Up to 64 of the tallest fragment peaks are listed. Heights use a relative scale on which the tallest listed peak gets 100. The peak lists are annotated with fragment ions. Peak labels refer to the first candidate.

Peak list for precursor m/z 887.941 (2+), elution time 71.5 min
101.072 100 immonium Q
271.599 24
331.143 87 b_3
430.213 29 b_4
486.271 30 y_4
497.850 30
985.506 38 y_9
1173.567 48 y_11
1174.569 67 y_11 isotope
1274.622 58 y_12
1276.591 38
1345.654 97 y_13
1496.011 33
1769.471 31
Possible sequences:
  MAQVATGMGSNQITFGR(+6) (confidence 0.90)
Modifications: a heavy SILAC label on R17; Chemical formula: C67[13C]6H121N23O24S2; Calculated mass: 1773.8598 Da; Intensity explained: 78%; Backbone bonds with an ion: 6 of 16; Order taken from the database: M1-Q3, G7-M8, G9-I13, T14-R17

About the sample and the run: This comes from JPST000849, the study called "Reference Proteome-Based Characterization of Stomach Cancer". Derived from Homo sapiens. The sample: strain: SNU-1; material: cells; health: stomach cancer; fraction: fraction 7. The sample was digested using trypsin. MS/MS on Q Exactive, fragmentation by HCD.